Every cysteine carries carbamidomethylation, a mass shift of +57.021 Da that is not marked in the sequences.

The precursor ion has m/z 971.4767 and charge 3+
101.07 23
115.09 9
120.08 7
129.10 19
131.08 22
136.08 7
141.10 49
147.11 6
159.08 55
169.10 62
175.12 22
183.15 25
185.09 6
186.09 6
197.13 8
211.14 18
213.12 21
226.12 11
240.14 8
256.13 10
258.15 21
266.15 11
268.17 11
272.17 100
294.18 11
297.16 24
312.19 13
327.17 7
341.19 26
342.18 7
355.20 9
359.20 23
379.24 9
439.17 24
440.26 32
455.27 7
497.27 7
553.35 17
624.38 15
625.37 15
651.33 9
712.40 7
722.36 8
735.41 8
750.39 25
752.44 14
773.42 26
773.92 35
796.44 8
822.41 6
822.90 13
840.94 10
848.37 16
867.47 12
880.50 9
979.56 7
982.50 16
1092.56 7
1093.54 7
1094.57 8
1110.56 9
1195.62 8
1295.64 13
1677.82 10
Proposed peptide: SAVPAPLTANKSPAVDGQQDDQALVS[Phospho]PR (0.99)
Modified residues: phosphorylation on S26
Mass error: +0.2 ppm
Intensity explained: 68%
Order not shown by the fragments: S1-A2, A5-Q22, L24-V25
Assignments:
| m/z | ion |
|---|---|
| 101.07 | Q immonium |
| 131.08 | a2 |
| 141.10 | internal PA-CO |
| 159.08 | b2 |
| 169.10 | internal PA |
| 175.12 | y1 |
| 183.15 | internal PL-CO |
| 185.09 | internal SP |
| 186.09 | internal AN |
| 197.13 | internal VP |
| 211.14 | internal PL |
| 240.14 | b3-H2O |
| 256.13 | internal SPA |
| 258.15 | b3 |
| 266.15 | internal PAP |
| 268.17 | internal AVP |
| 272.17 | y2 |
| 294.18 | internal PLT-H2O |
| 312.19 | internal PLT |
| 341.19 | y3-H3PO4 |
| 355.20 | b4 |
| 379.24 | internal PAPL |
| 439.17 | y3 |
| 440.26 | y4-H3PO4 |
| 497.27 | internal PLTAN |
| 553.35 | y5-H3PO4 |
| 624.38 | y6-H3PO4 |
| 625.37 | internal PLTANK |
| 651.33 | y5 |
| 722.36 | y6 |
| 752.44 | y7-H3PO4 |
| 867.47 | y8-H3PO4 |
| 982.50 | y9-H3PO4 |
| 1110.56 | y10-H3PO4 |
| 1295.64 | y12-H3PO4 |
| 1677.82 | y16-H3PO4 |

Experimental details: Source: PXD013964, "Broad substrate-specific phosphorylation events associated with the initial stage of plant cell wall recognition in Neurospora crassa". The sample originates from Neurospora crassa. Recorded for this sample: strain: FGSC 2489; genotype: wild type; medium: Vogel's salts, pre-grown on 2% sucrose; treatment: D-galacturonic acid + L-rhamnose; dose: 1 mM each; time: 2 minute; extract: IMAC phosphopeptide enrichment. These spectra were measured on Q Exactive.